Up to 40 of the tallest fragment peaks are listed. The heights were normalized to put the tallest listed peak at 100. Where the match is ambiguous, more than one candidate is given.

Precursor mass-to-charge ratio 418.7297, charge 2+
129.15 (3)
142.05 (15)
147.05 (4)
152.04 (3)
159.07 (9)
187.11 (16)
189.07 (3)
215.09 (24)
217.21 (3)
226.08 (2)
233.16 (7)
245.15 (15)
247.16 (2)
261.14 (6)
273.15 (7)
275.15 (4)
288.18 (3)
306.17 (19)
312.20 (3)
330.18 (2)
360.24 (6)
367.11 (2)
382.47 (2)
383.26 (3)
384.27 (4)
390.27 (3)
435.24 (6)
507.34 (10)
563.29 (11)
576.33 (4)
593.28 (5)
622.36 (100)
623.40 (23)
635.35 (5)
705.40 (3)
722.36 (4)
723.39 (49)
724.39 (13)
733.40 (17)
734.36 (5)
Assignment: ITDFVNK 0.99
Modifications: none
Molecular formula: C38H61N9O12
Matched intensity: 62%
Protein's organism: Mesomycoplasma hyopneumoniae
Precursor neutral mass: 835.445 Da
Residues whose order the peaks leave open: none
Interpreted peaks:
129.15 y1-H2O
147.05 y1
187.11 a2
215.09 b2
261.14 y2
312.20 b3-H2O
330.18 b3
360.24 y3
507.34 y4
576.33 b5
622.36 y5
623.40 y5 M+1
705.40 y6-H2O
723.39 y6
724.39 y6 M+1

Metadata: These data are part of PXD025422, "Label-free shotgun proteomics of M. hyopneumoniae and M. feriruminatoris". The study covers Mesomycoplasma hyopneumoniae 232 and Mycoplasma feriruminatoris. Conditions of this sample: strain: 232; material: cells; medium: Hayflick medium without glucose with 0.5% sodium pyruvate; time: 48 h growth. The protein sample was treated with trypsin for digestion. Instrument: LTQ Orbitrap Velos; fragmentation: CID. Expect fragment mass errors of up to 0.5 m/z.